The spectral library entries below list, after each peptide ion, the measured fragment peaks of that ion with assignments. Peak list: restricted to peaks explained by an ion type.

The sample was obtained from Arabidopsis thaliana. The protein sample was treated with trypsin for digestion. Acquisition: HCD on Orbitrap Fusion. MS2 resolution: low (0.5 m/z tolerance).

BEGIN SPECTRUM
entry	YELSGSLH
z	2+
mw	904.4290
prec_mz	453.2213
207.1 | 35 (y4²⁺)
265.1 | 100 (a2)
269.1 | 21 (y2)
293.1 | 54 (b2)
356.1 | 11 (y3)
413.2 | 16 (y4)
500.3 | 55 (y5)
613.4 | 50 (y6)
614.3 | 14 (y6 isotope)
724.3 | 12 (y7-H2O)
742.4 | 29 (y7)
743.3 | 12 (y7 isotope)
END SPECTRUM
Match confidence: very high

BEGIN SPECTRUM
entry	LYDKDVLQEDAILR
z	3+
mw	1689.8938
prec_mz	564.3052
249.1 | 51 (a2)
277.1 | 8 (b2)
288.1 | 31 (y2)
401.4 | 27 (y3)
402.2 | 7 (y3 isotope)
413.7 | 15 (y7-H2O²⁺)
472.3 | 42 (y4)
520.3 | 6 (b4)
587.3 | 90 (y5)
588.4 | 29 (y5 isotope)
635.2 | 16 (b5)
636.2 | 8 (b5 isotope)
650.7 | 24 (y11²⁺)
698.3 | 10 (y6-H2O)
706.4 | 11 (a6)
708.1 | 43 (y12²⁺)
716.4 | 100 (y6)
717.3 | 40 (y6 isotope)
734.4 | 45 (b6)
735.3 | 26 (b6 isotope)
789.3 | 15 (y13²⁺)
844.5 | 61 (y7)
845.6 | 32 (y7 isotope)
847.4 | 27 (b7)
957.6 | 21 (y8)
958.7 | 13 (y8 isotope)
1039.5 | 7 (y9-NH3)
1171.7 | 18 (y10)
END SPECTRUM
Match confidence: very high

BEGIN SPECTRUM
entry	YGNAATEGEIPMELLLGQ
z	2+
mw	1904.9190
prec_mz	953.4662
204.1 | 63 (y2)
317.2 | 29 (y3)
335.2 | 11 (b3)
430.4 | 9 (y4)
543.4 | 9 (y5)
672.3 | 17 (y6)
689.3 | 9 (b7-H2O)
707.3 | 12 (b7)
876.4 | 15 (b9-NH3)
877.4 | 9 (b9-NH3 isotope)
893.4 | 41 (b9)
894.4 | 15 (b9 isotope)
900.5 | 34 (y8)
901.4 | 12 (y8 isotope)
1006.4 | 100 (b10)
1007.4 | 36 (b10 isotope)
1013.5 | 10 (y9)
1363.6 | 39 (b13)
1364.6 | 28 (b13 isotope)
END SPECTRUM
Match confidence: very high

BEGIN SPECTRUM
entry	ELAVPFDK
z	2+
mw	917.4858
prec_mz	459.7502
215.1 | 35 (a2)
262.1 | 30 (y2)
296.0 | 13 (b3-H2O)
409.2 | 13 (y3)
506.3 | 100 (y4)
507.3 | 32 (y4 isotope)
605.4 | 10 (y5)
606.2 | 4 (y5 isotope)
676.4 | 14 (y6)
677.4 | 5 (y6 isotope)
END SPECTRUM
Match confidence: very high

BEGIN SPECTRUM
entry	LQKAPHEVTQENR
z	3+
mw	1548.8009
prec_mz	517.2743
242.1 | 39 (b2)
289.1 | 15 (y2)
324.4 | 12 (y5²⁺)
402.9 | 10 (b7²⁺)
418.2 | 14 (y3)
437.2 | 9 (y11³⁺)
479.9 | 10 (y12³⁺)
506.8 | 55 (y8²⁺)
546.3 | 36 (y4)
555.5 | 100 (y9²⁺)
590.7 | 23 (y10²⁺)
647.3 | 80 (y5)
648.3 | 8 (y5 isotope)
655.0 | 83 (y11²⁺)
746.4 | 24 (y6)
875.5 | 21 (y7)
1012.4 | 10 (y8)
1109.4 | 32 (y9)
1180.4 | 8 (y10)
END SPECTRUM
Match confidence: very high